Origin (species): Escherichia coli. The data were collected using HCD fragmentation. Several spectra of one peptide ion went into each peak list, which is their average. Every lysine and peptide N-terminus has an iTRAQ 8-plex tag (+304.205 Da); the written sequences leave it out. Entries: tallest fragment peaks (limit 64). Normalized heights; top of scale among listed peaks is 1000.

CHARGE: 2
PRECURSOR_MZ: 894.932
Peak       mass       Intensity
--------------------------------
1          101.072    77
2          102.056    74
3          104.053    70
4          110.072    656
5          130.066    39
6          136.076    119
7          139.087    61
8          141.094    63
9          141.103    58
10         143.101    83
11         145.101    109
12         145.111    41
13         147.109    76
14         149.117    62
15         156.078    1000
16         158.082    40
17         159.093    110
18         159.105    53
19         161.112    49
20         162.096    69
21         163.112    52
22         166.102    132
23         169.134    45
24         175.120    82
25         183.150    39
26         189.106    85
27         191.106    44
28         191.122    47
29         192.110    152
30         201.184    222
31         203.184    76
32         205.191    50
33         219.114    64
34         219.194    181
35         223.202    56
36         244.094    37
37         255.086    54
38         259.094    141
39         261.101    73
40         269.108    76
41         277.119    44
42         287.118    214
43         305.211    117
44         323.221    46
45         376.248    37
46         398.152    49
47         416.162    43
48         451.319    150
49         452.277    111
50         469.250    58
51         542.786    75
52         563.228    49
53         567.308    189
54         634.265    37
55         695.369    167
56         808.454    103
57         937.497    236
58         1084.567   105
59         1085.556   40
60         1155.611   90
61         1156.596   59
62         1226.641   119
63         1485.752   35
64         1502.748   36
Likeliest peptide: FDQIEFAAFEMH
Confidence in the match: confident, 99%
Other candidates: none
Modifications: only the fixed ones
Elemental formula: C76[13C]7H117N18[15N]O23S
Theoretical neutral mass: 1787.8496 Da
Explained intensity: 57%
Bond coverage: 11 of 11
Protein match: Mannonate dehydratase (uxuA, P24215)
Residues: 128-139
Order taken from the database: none
Identified fragments: 101.072 Q immonium; 102.056 E immonium; 104.053 M immonium; 110.072 H immonium; 156.078 y1+; 191.122 int(FA-CO); 219.114 int(FA); 244.094 int(DQ); 269.108 y2-H2O+; 277.119 int(EF); 287.118 y2+; 305.211 cleaved tag; 398.152 y3-H2O+; 416.162 y3+; 452.277 b1+; 563.228 y4+; 567.308 b2+; 634.265 y5+; 695.369 b3+; 808.454 b4+; 937.497 b5+; 1084.567 b6+; 1085.556 b6+ M+1; 1155.611 b7+; 1156.596 b7+ M+1; 1226.641 b8+; 1502.748 b10+